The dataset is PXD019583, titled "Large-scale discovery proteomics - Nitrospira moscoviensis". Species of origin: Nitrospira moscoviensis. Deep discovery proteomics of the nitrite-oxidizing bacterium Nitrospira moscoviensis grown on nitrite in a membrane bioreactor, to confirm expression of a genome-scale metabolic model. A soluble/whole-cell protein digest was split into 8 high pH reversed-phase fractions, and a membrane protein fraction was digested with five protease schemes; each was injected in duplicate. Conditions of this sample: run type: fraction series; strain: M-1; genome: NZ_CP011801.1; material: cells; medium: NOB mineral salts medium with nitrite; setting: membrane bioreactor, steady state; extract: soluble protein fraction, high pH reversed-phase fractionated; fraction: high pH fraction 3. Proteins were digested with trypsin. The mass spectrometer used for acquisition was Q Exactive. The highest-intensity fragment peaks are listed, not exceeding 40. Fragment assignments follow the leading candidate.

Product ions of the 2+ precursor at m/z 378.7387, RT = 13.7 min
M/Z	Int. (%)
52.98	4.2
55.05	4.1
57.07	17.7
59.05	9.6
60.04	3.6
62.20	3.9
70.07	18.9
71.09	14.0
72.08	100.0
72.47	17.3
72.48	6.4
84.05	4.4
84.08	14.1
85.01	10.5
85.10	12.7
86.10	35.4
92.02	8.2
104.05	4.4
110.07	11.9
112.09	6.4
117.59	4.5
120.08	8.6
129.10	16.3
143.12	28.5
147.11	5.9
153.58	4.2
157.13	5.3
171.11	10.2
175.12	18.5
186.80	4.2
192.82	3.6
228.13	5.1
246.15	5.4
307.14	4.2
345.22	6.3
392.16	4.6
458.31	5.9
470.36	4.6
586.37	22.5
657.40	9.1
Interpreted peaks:
y1 +R: 175.12
y2 +A: 246.15
y3 +V: 345.22
y4 +I: 458.31
y6 +GA: 586.37
y7 +A: 657.40
b2 +VA: 171.11
b3 +G: 228.13
a2: 143.12
imm. V: 72.08
imm. L/I: 86.10
imm. R-NH3: 112.09
Match: VAGAIVAR (0.99)
Mods: none; Calculated mass: 755.4654 Da; Cleavages seen: 7 of 7; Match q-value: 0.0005; Residues the ladder does not order: none